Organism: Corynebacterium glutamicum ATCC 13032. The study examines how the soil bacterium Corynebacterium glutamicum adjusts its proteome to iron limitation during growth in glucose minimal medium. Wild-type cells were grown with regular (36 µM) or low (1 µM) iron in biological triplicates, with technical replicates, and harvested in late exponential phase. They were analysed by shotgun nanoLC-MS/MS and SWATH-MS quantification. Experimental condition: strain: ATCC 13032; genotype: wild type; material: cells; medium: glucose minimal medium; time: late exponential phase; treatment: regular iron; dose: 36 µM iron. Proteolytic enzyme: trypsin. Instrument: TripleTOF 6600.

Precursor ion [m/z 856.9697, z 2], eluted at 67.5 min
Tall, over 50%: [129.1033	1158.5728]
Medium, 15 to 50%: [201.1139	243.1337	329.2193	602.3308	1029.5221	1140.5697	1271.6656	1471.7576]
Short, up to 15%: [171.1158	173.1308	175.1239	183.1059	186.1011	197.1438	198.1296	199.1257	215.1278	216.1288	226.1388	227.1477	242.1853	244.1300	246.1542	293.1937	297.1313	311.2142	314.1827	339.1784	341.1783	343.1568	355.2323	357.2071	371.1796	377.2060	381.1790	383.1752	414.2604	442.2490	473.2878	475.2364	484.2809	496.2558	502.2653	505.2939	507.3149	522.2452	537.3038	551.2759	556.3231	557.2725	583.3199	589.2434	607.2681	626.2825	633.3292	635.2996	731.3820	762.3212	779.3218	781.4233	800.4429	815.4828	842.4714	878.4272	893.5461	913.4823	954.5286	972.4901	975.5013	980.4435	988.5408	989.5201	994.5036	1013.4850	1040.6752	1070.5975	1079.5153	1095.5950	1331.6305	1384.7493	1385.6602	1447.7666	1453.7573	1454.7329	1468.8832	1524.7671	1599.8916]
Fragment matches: b2 at 242.1853, y2 at 246.1542, b3 at 329.2193, y4 at 473.2878, b10^2 at 556.3231, y5 at 602.3308, y6 at 731.3820, y14^2 at 800.4429, y9 at 1029.5221, y10-H2O at 1140.5697, y10 at 1158.5728, y11 at 1271.6656, y12 at 1384.7493, y13-H2O at 1453.7573, y13-NH3 at 1454.7329, y13 at 1471.7576, y14 at 1599.8916
ID: LKSLLEGQLEELNAR, probability 90%
Modifications: none | Theoretical neutral mass: 1711.9468 Da | Error: -12.8 ppm | Intensity explained: 35% | Protein match: Cell wall synthesis protein Wag31 (Cgl2150, Q8NNN8) | Position in protein: 338-352 | Observed mass: 1711.925 Da | Stretches of unproven order: G7-L9, L12-N13, A14-R15